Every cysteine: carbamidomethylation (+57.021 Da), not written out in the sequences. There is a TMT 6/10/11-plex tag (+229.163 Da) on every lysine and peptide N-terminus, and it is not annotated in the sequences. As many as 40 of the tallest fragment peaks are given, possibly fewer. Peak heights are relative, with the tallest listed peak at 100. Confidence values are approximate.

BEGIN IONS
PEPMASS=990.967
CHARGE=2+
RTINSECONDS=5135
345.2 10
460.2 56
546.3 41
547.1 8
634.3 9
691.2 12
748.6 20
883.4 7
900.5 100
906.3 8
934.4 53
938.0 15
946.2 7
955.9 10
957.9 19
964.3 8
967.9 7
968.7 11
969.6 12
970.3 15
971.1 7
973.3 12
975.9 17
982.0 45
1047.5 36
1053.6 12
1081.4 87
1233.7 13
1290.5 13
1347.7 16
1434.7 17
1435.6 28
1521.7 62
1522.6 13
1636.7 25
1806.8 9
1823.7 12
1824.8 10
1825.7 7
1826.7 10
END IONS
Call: DDSSGGWFPQEGGGISR
Confidence: almost certain
Molecular formula: C82[13C]4H126N23[15N]O30
Organism: Mus musculus
Neutral mass: 1979.919 Da
Residues whose order the peaks leave open: P9-E11, G12-S16
Explained peaks: 345.2 = b1 | 460.2 = b2 | 546.3 = y6 | 547.1 = y6 M+1 | 634.3 = b4 | 691.2 = b5 | 883.4 = y9-17 | 900.5 = y9 | 906.3 = a7 | 934.4 = b7 | 982.0 = prec-18(2+) | 1047.5 = y10 | 1053.6 = a8 | 1081.4 = b8 | 1233.7 = y11 | 1290.5 = y12 | 1347.7 = y13 | 1434.7 = y14 | 1435.6 = b11 | 1521.7 = y15 | 1522.6 = y15 M+1 | 1636.7 = y16 | 1806.8 = b16

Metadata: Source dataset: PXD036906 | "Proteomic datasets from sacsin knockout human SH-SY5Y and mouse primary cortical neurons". Sample source (organism): Mus musculus. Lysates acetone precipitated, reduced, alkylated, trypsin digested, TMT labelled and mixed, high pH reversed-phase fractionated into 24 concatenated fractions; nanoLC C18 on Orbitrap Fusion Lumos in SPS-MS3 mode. Cleavage enzyme: trypsin. Fragmentation: CID. MS2 resolution: low (0.5 m/z tolerance).